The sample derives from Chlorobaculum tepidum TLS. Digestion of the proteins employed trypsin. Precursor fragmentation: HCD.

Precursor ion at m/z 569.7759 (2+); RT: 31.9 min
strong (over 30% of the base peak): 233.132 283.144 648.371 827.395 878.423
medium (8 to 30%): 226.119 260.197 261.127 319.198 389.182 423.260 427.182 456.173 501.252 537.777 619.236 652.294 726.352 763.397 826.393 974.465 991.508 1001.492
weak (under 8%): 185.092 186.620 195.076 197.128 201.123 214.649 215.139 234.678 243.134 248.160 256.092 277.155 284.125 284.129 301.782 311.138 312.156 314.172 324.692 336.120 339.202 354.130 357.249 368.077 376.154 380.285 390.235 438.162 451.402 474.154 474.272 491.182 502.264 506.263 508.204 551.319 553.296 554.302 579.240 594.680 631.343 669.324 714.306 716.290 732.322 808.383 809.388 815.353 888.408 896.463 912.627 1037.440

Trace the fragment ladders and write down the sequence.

Precursor at m/z 569.7759 and 2+, hence neutral mass 1137.537 Da.

y ions read from the C-terminal end; the starting point is water plus a proton (19.018):
y2 260.197: +241.179 = a gap consistent with K + L/I
y3 423.260: +163.063 = Y
y4 551.319: +128.059 = Q
y5 648.371: +97.052 = P
y6 763.397: +115.026 = D
y7 878.423: +115.026 = D
y8 991.508: +113.085 = L/I
Gap from the last y ion to MH+: 147.04 = M(+15.99)

b ladder, read from the N-terminal end, beginning with a proton (1.007):
b2 261.127: +260.120 = a gap consistent with L/I + M(+15.99), or P + Y
b3 376.154: +115.027 = D
b4 491.182: +115.028 = D
b6 716.290: +225.108 = a gap consistent with P + Q
What remains between the final b ion and the whole peptide (MH+, less water)? 404.24 = a gap of unknown composition

From these steps alone: M[Oxidation]LDDPQY<241.179>. Read L as L or I.

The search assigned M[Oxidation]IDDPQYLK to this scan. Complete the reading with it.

241.179: LK, 241.179 by calculation
The peptide's calculated mass is 1137.538 Da.

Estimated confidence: 0.99
Labelled peaks:
m/z 260.20: y2
m/z 423.26: y3
m/z 551.32: y4
m/z 648.37: y5
m/z 324.69: y5(2+)
m/z 763.40: y6
m/z 878.42: y7
m/z 991.51: y8
m/z 261.13: b2
m/z 376.15: b3
m/z 491.18: b4
m/z 716.29: b6
m/z 631.34: y5-NH3
m/z 197.13: b2-CH4SO
m/z 312.16: b3-CH4SO
m/z 427.18: b4-CH4SO
m/z 652.29: b6-CH4SO
m/z 815.35: b7-CH4SO
m/z 233.13: a2
m/z 537.78: parent-CH4SO(2+)
m/z 226.12: PQ internal
m/z 277.16: YL internal
m/z 389.18: PQY internal
m/z 456.17: DDPQ internal
m/z 502.26: PQYL internal
Looks chimeric with: YFGTDYAATK, 2+, precursor 568.77. Ions: y2 248.16, b2 311.14, y3 319.20, y4 390.24, y5 553.30, y8 826.39